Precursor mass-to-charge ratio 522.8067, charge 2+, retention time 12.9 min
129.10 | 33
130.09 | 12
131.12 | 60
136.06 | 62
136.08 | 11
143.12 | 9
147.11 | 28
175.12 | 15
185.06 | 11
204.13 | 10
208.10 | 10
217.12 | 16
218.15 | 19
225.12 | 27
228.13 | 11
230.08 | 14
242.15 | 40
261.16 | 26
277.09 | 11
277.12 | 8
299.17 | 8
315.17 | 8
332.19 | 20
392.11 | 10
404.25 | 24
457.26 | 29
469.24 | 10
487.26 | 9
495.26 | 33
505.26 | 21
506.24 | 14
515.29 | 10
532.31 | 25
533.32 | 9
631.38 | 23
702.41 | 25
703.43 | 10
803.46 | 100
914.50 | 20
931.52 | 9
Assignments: 147.11 y1, 218.15 y2, 404.25 y4, 532.31 y5, 631.38 y6, 702.41 y7, 803.46 y8, 931.52 y9, 242.15 b2, 129.10 y1-H2O, 130.09 y1-NH3, 515.29 y5-NH3, 457.26 y9-H2O++, 225.12 b2-NH3, 228.13 int(VQ), 299.17 int(AVQ), 315.17 int(VQS)
Best hit: IQTAVQSVAK, probability 99%
PTMs: none
Bonds covered: 8 of 9
Precursor neutral mass: 1043.599 Da
Order not fixed by the main ion series: S7-V8

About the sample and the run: Proteolysis: trypsin. Fragmentation by HCD; spectra measured on Orbitrap Exploris 240.